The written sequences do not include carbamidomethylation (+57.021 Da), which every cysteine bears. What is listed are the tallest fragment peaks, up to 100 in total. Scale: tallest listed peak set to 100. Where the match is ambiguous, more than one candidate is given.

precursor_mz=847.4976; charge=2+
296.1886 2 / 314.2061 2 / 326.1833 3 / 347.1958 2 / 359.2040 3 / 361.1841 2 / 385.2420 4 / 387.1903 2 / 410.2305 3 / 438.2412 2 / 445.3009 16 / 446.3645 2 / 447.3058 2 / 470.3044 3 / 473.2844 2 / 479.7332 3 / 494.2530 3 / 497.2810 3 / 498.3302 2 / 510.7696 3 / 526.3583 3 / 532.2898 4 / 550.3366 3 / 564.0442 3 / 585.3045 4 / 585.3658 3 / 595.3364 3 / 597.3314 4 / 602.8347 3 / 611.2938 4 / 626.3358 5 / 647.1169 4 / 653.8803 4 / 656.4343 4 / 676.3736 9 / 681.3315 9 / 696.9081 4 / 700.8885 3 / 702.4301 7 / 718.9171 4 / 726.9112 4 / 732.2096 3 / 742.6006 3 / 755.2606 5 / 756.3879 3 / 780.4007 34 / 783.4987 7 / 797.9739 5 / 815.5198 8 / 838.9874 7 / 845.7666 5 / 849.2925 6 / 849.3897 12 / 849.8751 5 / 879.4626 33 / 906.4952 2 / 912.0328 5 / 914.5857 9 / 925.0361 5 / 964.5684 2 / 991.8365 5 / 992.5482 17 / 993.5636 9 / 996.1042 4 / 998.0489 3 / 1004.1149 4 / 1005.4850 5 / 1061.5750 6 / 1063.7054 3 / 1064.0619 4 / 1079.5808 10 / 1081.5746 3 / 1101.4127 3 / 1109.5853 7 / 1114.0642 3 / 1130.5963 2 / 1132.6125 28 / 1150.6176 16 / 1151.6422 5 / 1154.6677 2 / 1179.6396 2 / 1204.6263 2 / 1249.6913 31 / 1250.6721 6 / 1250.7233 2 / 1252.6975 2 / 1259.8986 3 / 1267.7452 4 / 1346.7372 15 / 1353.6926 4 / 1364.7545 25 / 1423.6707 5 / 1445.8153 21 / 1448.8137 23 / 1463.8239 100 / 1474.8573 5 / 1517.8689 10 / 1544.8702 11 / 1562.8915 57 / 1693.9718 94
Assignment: LSHANSAVVLSAVK[hydroxyisobutyryl]VL - 90%
Mods: hydroxyisobutyrylation on K14
Molecular formula: C76H132N20O23
Error: +1.9 ppm
Matched intensity: 60%
Cleavages seen: 9 of 15
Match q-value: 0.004
Cleavage: one end was not made by the enzyme
Order not shown by the fragments: L1-A7
Identified fragments: 314.21 VK[hydroxyisobutyryl] internal; 385.24 AVK[hydroxyisobutyryl] internal; 445.30 y3; 498.33 y9-H2O²⁺; 526.36 y4-H2O; 681.33 b7; 702.43 y6; 780.40 b8; 815.52 y7; 838.99 prec-NH3²⁺; 879.46 b9; 914.59 y8; 992.55 b10; 1061.58 b11-H2O; 1079.58 b11; 1132.61 b12-H2O; 1150.62 b12; 1249.69 b13; 1267.75 y12-H2O; 1445.82 b14-H2O; 1463.82 b14; 1544.87 b15-H2O; 1562.89 b15; 1693.97 prec

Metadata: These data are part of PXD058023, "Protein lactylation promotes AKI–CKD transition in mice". Organism: Mus musculus. Sample conditions: material: kidney. Proteolysis: trypsin. Acquisition was done on timsTOF Pro. Processing: isotope clusters collapsed and converted to charge 1; other peaks left as measured.